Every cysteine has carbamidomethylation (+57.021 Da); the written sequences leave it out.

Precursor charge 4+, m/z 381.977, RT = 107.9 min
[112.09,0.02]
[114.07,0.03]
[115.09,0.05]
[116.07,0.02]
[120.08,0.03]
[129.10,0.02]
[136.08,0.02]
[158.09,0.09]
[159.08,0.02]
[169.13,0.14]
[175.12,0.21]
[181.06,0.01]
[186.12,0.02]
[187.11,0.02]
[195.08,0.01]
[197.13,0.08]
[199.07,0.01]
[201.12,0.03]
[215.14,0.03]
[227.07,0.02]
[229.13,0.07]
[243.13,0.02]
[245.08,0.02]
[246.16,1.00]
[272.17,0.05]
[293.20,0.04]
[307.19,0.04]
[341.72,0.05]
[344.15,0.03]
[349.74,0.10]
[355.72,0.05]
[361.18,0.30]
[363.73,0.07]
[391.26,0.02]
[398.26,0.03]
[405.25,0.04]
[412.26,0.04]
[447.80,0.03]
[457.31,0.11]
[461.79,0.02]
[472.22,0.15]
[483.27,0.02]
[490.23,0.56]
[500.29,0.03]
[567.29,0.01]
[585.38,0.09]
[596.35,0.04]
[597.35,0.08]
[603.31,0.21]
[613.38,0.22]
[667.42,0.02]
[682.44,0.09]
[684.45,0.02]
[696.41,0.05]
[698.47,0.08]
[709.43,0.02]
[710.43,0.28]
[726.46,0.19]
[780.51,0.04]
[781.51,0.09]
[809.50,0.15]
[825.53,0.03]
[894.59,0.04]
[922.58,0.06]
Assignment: KRTNIIPVIEDAR
Confidence: moderate
Also possible: KRTNIIPVLEDAR - very weak
I/L variants: identical fragment masses.
Observed mass: 1523.879 Da
Ions assigned, taking the likeliest candidate:
175.12 → y1
246.16 → y2
361.18 → y3
490.23 → y4
603.31 → y5
500.29 → b4
613.38 → b5
307.19 → b5^2
726.46 → b6
363.73 → b6^2
412.26 → b7^2
922.58 → b8
461.79 → b8^2
158.09 → y1-NH3
229.13 → y2-NH3
344.15 → y3-NH3
472.22 → y4-H2O
483.27 → b4-NH3
596.35 → b5-NH3
709.43 → b6-NH3
585.38 → a5
698.47 → a6
894.59 → a8
169.13 → PV-CO internal
197.13 → PV internal
215.14 → IE-CO internal
227.07 → ED-H2O internal
243.13 → IE internal
245.08 → ED internal
112.09 → immonium R-NH3

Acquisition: Sample from Homo sapiens. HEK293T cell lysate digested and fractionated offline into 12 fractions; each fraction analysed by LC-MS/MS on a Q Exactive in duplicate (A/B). Sample details: strain: HEK293T; material: cells; method: Q Exactive, data-dependent MS/MS. Proteolysis: trypsin. Fragmentation method: HCD.